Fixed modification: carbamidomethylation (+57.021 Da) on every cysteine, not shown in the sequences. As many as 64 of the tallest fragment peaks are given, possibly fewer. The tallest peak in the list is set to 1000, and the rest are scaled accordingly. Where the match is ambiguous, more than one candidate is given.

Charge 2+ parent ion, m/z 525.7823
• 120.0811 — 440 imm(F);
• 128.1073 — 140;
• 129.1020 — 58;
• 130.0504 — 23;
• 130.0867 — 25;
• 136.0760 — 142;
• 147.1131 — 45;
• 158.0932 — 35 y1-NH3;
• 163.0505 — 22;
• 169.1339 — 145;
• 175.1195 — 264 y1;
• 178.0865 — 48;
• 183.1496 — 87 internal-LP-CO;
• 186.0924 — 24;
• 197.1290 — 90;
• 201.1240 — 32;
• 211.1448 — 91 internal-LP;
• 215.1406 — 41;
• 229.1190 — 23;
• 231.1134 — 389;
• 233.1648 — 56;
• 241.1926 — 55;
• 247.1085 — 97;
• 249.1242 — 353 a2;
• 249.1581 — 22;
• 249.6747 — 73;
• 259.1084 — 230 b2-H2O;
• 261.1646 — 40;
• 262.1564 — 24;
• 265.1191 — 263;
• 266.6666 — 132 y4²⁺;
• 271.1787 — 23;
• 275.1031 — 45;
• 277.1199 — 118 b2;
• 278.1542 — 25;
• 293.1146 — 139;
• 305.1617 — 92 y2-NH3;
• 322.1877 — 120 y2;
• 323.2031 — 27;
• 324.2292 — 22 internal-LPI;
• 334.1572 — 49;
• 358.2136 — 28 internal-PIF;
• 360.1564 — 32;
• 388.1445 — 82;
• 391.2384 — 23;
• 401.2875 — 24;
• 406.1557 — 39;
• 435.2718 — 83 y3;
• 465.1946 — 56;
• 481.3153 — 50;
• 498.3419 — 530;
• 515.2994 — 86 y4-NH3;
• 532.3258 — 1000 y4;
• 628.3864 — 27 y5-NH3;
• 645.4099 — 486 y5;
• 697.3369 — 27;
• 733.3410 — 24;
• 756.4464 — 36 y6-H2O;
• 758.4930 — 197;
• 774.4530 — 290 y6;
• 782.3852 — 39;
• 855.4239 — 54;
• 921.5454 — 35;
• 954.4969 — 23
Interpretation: EFELPIFR
Est. probability: 0.90
Formula: C51H75N11O13
Theoretical neutral mass: 1049.5546 Da
Mass error: -4.3 ppm
Explained intensity: 54%
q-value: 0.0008
Precursor neutral mass: 1049.550 Da
Stretches of unproven order: E1-F2

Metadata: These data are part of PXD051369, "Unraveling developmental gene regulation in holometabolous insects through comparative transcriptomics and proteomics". Sample: Bombyx mori. Conditions of this sample: material: whole animal; time: pupa, day 3 post-pupation; stage: pupa. Digestion: trypsin. The spectra come from Orbitrap Exploris 480, and fragmentation was by HCD.